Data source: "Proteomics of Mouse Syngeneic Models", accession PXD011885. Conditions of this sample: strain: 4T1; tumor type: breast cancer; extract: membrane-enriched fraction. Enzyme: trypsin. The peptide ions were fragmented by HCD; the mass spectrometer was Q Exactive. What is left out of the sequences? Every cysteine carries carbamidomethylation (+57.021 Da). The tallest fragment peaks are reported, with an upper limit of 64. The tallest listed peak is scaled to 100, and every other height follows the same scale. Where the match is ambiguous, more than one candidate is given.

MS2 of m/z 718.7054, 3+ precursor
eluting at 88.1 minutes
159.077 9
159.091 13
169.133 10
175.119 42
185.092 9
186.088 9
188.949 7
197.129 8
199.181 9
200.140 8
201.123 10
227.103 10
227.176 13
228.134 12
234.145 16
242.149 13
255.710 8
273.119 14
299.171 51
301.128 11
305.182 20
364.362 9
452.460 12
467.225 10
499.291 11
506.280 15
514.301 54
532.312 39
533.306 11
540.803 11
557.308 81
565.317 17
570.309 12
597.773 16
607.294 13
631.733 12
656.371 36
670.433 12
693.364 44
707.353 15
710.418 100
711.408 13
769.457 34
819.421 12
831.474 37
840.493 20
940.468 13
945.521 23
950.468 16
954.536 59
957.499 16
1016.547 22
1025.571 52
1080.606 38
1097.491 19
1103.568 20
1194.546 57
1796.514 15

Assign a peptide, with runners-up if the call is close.
LNSHLQQETSANLWNLASK (almost certain, 99%)

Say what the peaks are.
159.09 immonium W | 200.14 a2 | 201.12 y4-17^2+ | 228.13 b2 | 234.15 y2 | 273.12 internal-SAN | 299.17 internal-ANL | 305.18 y3 | 467.23 b8-17^2+ | 514.30 y5-18 | 532.31 y5 | 565.32 b5 | 693.36 b6 | 831.47 y7 | 945.52 y8 | 950.47 b8 | 1016.55 y9 | 1103.57 y10